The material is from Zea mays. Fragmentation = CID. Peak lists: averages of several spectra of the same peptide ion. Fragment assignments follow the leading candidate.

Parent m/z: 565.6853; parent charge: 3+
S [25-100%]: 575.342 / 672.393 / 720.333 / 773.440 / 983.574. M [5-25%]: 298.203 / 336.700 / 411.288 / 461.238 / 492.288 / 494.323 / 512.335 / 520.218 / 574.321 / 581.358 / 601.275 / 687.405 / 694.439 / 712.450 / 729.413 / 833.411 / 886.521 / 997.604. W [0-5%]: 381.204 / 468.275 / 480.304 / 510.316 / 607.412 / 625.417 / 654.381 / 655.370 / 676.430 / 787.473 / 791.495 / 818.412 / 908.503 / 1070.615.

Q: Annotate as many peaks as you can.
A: 575.342 y5+, 672.393 y6+, 336.700 y6++, 773.440 y7+, 886.521 y8+, 983.574 y9+, 492.288 y9++, 1070.615 y10+, 298.203 b3+, 411.288 b4+, 512.335 b5+, 625.417 b6+, 712.450 b7+, 654.381 y6-H2O+, 655.370 y6-NH3+, 494.323 b5-H2O+, 607.412 b6-H2O+, 694.439 b7-H2O+

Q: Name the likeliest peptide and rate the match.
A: IIAITLSPITPSLSLR (confidence 99%)

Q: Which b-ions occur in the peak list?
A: b3, b4, b5, b6 and b7.

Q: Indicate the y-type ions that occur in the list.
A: y5, y6, y7, y8, y9 and y10.

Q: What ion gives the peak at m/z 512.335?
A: m/z: 512.335 | Ion: b5+ | Description: the first 5 residues (IIAIT), charge 1+